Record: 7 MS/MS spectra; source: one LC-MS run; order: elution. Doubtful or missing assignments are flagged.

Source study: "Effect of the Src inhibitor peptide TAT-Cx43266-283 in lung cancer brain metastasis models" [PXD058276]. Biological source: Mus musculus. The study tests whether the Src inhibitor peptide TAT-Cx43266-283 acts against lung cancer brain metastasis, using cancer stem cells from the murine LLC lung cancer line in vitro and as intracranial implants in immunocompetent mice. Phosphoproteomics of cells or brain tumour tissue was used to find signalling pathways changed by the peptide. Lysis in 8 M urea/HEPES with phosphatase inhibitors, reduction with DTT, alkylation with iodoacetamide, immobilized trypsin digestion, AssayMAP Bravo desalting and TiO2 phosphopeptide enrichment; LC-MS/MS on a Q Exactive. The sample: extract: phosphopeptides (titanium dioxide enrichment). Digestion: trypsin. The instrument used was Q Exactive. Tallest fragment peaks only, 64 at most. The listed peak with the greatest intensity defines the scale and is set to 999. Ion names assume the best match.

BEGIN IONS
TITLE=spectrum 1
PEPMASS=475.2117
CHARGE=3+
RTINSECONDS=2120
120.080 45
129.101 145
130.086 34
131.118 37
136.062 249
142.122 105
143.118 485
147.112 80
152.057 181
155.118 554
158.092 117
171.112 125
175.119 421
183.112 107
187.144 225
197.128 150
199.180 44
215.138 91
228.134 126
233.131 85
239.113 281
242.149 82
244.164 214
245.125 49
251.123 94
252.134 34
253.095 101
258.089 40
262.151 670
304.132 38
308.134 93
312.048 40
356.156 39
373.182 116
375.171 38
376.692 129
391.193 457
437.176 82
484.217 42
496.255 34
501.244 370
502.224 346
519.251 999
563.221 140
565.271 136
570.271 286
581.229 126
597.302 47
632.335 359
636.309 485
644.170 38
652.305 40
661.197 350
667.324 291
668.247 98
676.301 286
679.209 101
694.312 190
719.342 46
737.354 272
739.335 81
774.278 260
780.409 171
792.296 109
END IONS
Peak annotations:
y1-NH3+: 158.09
y1+: 175.12
b2+: 239.11
internal-LQ: 242.15
y2-NH3+: 245.13
y4-H2O++: 251.12
y2+: 262.15
b3-H3PO4+: 308.13
y3-H2O+: 373.18
y3+: 391.19
b4-H3PO4+: 437.18
y4-H2O+: 501.24
y4-NH3+: 502.22
y4+: 519.25
b6-H3PO4+: 581.23
y5+: 632.34
b6-H2O+: 661.20
b6+: 679.21
b7-H3PO4+: 694.31
b7-H2O+: 774.28
b7+: 792.30
Putative peptide: THS[+79.9663]EGSLLQESR (prob. 98%)
Cleavages seen: 7 of 11

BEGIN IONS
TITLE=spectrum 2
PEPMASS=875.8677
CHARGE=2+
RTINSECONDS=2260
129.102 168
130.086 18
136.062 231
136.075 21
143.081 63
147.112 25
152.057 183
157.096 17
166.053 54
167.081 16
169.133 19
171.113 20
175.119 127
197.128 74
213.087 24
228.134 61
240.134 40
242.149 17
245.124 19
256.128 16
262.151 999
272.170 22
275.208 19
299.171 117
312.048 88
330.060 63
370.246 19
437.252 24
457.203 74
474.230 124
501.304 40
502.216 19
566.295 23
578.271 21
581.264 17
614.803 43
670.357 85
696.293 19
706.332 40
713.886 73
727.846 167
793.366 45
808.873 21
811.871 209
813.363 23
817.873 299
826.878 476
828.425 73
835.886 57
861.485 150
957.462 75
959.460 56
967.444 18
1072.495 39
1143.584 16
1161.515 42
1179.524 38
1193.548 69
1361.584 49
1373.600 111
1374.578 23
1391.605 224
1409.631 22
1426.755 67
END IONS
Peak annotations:
internal-PV-CO: 169.13
y1+: 175.12
internal-PV: 197.13
internal-PD: 213.09
y2-NH3+: 245.12
internal-GTP: 256.13
y2+: 262.15
y4-NH3+: 457.20
y4+: 474.23
b5-H3PO4+: 581.26
y11++: 614.80
y6+: 670.36
b6-H3PO4+: 696.29
y13++: 727.85
parent-H3PO4++: 826.88
y8+: 828.43
y9+: 957.46
y10+: 1072.50
b11-H3PO4+: 1179.52
b12+: 1374.58
b13-H3PO4+: 1391.61
Putative peptide: [+42.0106]-SS[+79.9663]PERDEGTPVPDSR (prob. 80%); [+42.0106]-S[+79.9663]SPERDEGTPVPDSR (prob. 20%)

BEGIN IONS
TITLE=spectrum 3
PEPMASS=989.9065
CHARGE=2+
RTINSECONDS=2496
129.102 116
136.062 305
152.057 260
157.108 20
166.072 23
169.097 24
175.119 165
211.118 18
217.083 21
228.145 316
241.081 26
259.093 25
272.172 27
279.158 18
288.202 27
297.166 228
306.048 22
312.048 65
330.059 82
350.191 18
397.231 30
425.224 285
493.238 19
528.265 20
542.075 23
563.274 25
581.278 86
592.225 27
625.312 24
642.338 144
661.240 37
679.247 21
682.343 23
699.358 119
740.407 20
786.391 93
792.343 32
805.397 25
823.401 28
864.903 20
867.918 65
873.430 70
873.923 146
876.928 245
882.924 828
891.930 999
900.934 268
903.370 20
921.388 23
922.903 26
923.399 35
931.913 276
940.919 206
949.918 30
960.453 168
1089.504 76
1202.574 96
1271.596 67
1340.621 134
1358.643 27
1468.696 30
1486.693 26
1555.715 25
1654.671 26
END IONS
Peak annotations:
y1-H2O+: 157.11
y1+: 175.12
b2-NH3+: 211.12
b2+: 228.15
y2+: 288.20
b3-H3PO4+: 297.17
b4-H3PO4+: 425.22
b5-H2O+: 592.23
y5-NH3+: 625.31
y5+: 642.34
b6-H3PO4+: 679.25
y6+: 699.36
y7+: 786.39
b7-H3PO4+: 792.34
y8+: 873.43
b8-H3PO4+: 921.39
parent-H3PO4++: 940.92
y9+: 960.45
y10+: 1089.50
y11+: 1202.57
y12-H3PO4+: 1271.60
y13-H3PO4+: 1358.64
y14-H3PO4+: 1486.69
Putative peptide: RAS[+79.9663]QSS[+79.9663]LESSSGPPC[+57.0215]IR (prob. 65%); RAS[+79.9663]QS[+79.9663]SLESSSGPPC[+57.0215]IR (prob. 35%)

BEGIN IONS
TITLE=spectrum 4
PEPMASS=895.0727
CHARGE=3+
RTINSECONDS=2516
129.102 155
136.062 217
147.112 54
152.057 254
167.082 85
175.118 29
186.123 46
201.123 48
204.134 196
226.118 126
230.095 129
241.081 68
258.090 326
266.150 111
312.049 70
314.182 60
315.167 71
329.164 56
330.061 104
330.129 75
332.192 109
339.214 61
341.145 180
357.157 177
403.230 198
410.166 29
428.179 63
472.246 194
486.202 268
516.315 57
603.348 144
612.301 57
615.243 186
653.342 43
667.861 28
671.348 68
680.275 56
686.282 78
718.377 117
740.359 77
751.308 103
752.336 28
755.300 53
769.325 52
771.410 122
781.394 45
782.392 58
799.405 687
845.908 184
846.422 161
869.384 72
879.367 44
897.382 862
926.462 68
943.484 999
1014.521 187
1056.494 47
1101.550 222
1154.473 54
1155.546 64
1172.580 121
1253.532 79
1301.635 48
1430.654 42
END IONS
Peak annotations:
y1-H2O+: 129.10
y1+: 147.11
y2-H2O+: 186.12
internal-SL: 201.12
y2+: 204.13
internal-QP: 226.12
internal-PC[+57.0215]-CO: 230.10
internal-PC[+57.0215]: 258.09
y3-H2O+: 314.18
y3-NH3+: 315.17
internal-EEA: 330.13
y3+: 332.19
b3-H3PO4+: 339.21
internal-PQD: 341.15
internal-PC[+57.0215]V: 357.16
y4+: 403.23
internal-PQDS: 428.18
y9++: 472.25
internal-PC[+57.0215]VE: 486.20
y5+: 516.32
y6+: 603.35
internal-PQDSLA: 612.30
internal-PC[+57.0215]VEE: 615.24
b7-H3PO4+: 671.35
b6-H2O+: 680.28
internal-PC[+57.0215]VEEA: 686.28
y7+: 718.38
b7-H2O+: 751.31
b7+: 769.33
b8-H3PO4+: 799.41
y8+: 846.42
a8+: 869.38
b8-H2O+: 879.37
b8+: 897.38
y9-NH3+: 926.46
y9+: 943.48
y10+: 1014.52
b10-H3PO4+: 1056.49
y11+: 1101.55
b10+: 1154.47
b11-H3PO4+: 1155.55
y12+: 1172.58
b11+: 1253.53
y13+: 1301.64
y14+: 1430.65
Putative peptide: RIS[+79.9663]SSSAQPC[+57.0215]VEEASAPQDSLAQGK (prob. 50%); RISS[+79.9663]SSAQPC[+57.0215]VEEASAPQDSLAQGK (prob. 30%); RISSS[+79.9663]SAQPC[+57.0215]VEEASAPQDSLAQGK (prob. 15%); RISSSS[+79.9663]AQPC[+57.0215]VEEASAPQDSLAQGK (prob. 5%)

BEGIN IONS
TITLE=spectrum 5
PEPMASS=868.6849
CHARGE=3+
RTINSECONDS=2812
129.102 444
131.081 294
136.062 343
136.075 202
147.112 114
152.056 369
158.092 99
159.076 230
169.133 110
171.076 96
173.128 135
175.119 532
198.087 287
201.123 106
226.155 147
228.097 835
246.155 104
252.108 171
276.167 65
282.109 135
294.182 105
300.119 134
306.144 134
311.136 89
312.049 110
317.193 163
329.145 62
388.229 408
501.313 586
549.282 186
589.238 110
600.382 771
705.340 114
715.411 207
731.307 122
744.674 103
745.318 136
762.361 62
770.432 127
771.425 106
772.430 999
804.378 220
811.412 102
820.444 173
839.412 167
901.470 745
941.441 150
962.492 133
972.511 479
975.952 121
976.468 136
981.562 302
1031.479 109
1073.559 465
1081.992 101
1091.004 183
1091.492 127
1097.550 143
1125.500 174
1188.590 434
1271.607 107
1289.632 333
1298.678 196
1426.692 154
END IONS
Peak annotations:
a2+: 131.08
y1-NH3+: 158.09
b2+: 159.08
y1+: 175.12
b3-H3PO4+: 228.10
y2+: 246.16
internal-HN: 252.11
y3+: 317.19
b4-H3PO4+: 329.15
y4+: 388.23
y5+: 501.31
y6+: 600.38
y14-NH3++: 705.34
y7+: 715.41
y15-NH3++: 762.36
y8+: 772.43
y9+: 901.47
y18++: 941.44
y10+: 972.51
y19-H3PO4++: 975.95
y11+: 1073.56
y21-H3PO4++: 1091.00
y12+: 1188.59
y13+: 1289.63
y14+: 1426.69
Putative peptide: SAS[+79.9663]TES[+79.9663]GFHNHTDTAEGDVLAAAR (prob. 90%); S[+79.9663]ASTES[+79.9663]GFHNHTDTAEGDVLAAAR (prob. 5%)
Cleavages seen: 16 of 23

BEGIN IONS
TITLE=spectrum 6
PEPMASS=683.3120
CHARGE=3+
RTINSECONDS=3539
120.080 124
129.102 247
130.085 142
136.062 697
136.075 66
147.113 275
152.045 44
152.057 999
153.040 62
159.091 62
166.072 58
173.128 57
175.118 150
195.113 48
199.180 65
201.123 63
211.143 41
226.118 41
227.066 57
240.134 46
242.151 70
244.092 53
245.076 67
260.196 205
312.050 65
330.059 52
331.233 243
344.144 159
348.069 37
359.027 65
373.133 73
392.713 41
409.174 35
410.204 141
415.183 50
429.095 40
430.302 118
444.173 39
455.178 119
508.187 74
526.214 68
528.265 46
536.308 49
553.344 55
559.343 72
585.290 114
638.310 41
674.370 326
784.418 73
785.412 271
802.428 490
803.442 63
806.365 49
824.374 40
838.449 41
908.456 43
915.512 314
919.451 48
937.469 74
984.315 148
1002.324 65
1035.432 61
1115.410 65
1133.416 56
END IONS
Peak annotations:
y1-H2O+: 129.10
y1-NH3+: 130.09
y1+: 147.11
b2-H2O+: 240.13
y2+: 260.20
y3+: 331.23
internal-DEV: 344.14
internal-QDE: 373.13
y7-H2O++: 392.71
internal-PETS: 415.18
y4+: 430.30
internal-PETSL: 528.27
y5+: 559.34
y6+: 674.37
y7-H2O+: 784.42
y7+: 802.43
y8+: 915.51
b8-H2O+: 1002.32
b9-H3PO4+: 1035.43
b9-H2O+: 1115.41
b9+: 1133.42
Putative peptide: KET[+79.9663]S[+79.9663]PETSLIQDEVALK (prob. 60%); KETS[+79.9663]PET[+79.9663]SLIQDEVALK (prob. 20%); KETS[+79.9663]PETS[+79.9663]LIQDEVALK (prob. 10%)

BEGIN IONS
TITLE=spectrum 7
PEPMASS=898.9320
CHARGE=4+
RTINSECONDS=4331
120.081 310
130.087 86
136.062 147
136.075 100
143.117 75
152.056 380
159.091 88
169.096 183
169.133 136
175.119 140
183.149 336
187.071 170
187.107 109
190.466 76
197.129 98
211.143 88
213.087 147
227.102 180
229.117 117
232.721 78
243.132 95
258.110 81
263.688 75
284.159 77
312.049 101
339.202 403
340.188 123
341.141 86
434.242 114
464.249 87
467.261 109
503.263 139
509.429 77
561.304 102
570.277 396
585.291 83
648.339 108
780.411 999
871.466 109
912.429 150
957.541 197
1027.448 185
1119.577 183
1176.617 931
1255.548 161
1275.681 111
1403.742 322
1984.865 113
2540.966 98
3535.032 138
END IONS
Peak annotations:
b2-H2O+: 169.10
y1+: 175.12
internal-PL-CO: 183.15
internal-GE: 187.07
b2+: 187.11
internal-PL: 211.14
internal-PE: 227.10
internal-LD: 229.12
internal-EL: 243.13
internal-AGE: 258.11
b3+: 284.16
internal-PLQ: 339.20
internal-PEL: 340.19
b5-H2O+: 434.24
internal-PLQGA: 467.26
y10-NH3++: 503.26
y6+: 570.28
y8+: 780.41
y18++: 871.47
b9-H3PO4+: 912.43
b10-H3PO4+: 1027.45
y11+: 1119.58
y12+: 1176.62
b12-H3PO4+: 1255.55
y13+: 1275.68
y15+: 1403.74
Putative peptide: VSPPAS[+79.9663]PT[+79.9663]LDVELGAGEAPLQGAVGPELPLGGSHGR (prob. 55%); VS[+79.9663]PPAS[+79.9663]PTLDVELGAGEAPLQGAVGPELPLGGSHGR (prob. 30%)